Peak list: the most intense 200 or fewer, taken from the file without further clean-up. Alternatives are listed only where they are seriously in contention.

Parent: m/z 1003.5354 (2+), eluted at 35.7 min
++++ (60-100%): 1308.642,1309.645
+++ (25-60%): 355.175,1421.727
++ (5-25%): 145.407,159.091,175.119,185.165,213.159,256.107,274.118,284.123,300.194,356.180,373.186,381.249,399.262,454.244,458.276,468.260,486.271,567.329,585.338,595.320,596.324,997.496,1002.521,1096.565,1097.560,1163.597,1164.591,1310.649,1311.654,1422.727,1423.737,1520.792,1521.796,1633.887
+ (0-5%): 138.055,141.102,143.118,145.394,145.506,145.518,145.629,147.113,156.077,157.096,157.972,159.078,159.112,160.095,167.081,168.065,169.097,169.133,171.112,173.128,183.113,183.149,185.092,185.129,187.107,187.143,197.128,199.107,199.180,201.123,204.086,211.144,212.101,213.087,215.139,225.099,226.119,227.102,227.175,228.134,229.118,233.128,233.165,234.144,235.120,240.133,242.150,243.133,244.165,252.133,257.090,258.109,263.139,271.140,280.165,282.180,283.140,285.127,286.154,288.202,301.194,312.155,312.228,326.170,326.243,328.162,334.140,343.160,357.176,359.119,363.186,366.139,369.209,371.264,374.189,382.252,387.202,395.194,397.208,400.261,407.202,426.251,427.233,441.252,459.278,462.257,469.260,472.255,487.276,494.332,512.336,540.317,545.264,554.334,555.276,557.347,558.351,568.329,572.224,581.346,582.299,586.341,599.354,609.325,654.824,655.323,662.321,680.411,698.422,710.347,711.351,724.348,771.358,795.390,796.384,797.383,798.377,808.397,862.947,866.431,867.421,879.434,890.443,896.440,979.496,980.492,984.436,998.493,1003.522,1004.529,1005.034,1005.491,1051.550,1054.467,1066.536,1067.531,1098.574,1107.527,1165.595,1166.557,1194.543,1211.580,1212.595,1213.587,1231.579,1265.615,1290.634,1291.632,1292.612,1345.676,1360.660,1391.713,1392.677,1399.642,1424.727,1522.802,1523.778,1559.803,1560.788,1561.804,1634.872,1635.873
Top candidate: WSVIVIPDVTVSDSGLYR
Confidence: very strong, 99%
Alternative assignments: none in contention
Modifications: none; Error: +2.1 ppm; Bonds covered: 13 of 17; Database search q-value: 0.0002; Organism: Homo sapiens; Stretches of unproven order: W1-S2, S14-Y17
What each peak is:
| m/z | ion |
|---|---|
| 143.118 | internal GL-CO |
| 159.091 | immonium W |
| 159.112 | internal SV-CO |
| 160.095 | immonium W isotope |
| 169.097 | internal SV-H2O |
| 171.112 | internal GL |
| 173.128 | internal VT-CO |
| 175.119 | y1 |
| 183.113 | internal VT-H2O |
| 183.149 | internal IP-CO |
| 185.092 | internal PD-CO |
| 185.165 | internal VI-CO |
| 187.107 | internal SV |
| 201.123 | internal VT |
| 211.144 | internal IP |
| 213.087 | internal PD |
| 213.159 | internal VI |
| 256.107 | b2-H2O |
| 274.118 | b2 |
| 282.180 | internal SVI-H2O |
| 300.194 | internal SVI |
| 312.155 | internal PDV |
| 312.228 | internal VIV |
| 326.170 | internal IPD |
| 326.243 | internal IVI |
| 355.175 | b3-H2O |
| 356.180 | b3-H2O isotope |
| 373.186 | b3 |
| 374.189 | b3 isotope |
| 399.262 | internal SVIV |
| 400.261 | internal SVIV isotope |
| 458.276 | a4 |
| 459.278 | a4 isotope |
| 468.260 | b4-H2O |
| 469.260 | b4-H2O isotope |
| 486.271 | b4 |
| 487.276 | b4 isotope |
| 557.347 | a5 |
| 558.351 | a5 isotope |
| 567.329 | b5-H2O |
| 568.329 | b5-H2O isotope |
| 585.338 | b5 |
| 586.341 | b5 isotope |
| 595.320 | y5 |
| 596.324 | y5 isotope |
| 654.824 | y12++ |
| 655.323 | y12++ isotope |
| 680.411 | b6-H2O |
| 698.422 | b6 |
| 710.347 | y6 |
| 797.383 | y7 |
| 896.440 | y8 |
| 997.496 | y9 |
| 998.493 | y9 isotope |
| 1096.565 | y10 |
| 1097.560 | y10 isotope |
| 1211.580 | y11 |
| 1290.634 | y12-H2O |
| 1291.632 | y12-H2O isotope |
| 1308.642 | y12 |
| 1309.645 | y12 isotope |
| 1310.649 | y12 2nd isotope |
| 1311.654 | y12 3rd isotope |
| 1421.727 | y13 |
| 1422.727 | y13 isotope |
| 1423.737 | y13 2nd isotope |
| 1520.792 | y14 |
| 1521.796 | y14 isotope |
| 1522.802 | y14 2nd isotope |
| 1633.887 | y15 |

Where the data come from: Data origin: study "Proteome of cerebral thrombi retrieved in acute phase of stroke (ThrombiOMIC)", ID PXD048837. The biological material was derived from Homo sapiens. Sample details: material: cerebral thrombus; clinical group: acute ischemic stroke with large vessel occlusion; treatment: mechanical thrombectomy; extract: gel portion 130-40 kDa, in-gel tryptic digest. Digested with trypsin. Instrument: Q Exactive; fragmentation: HCD.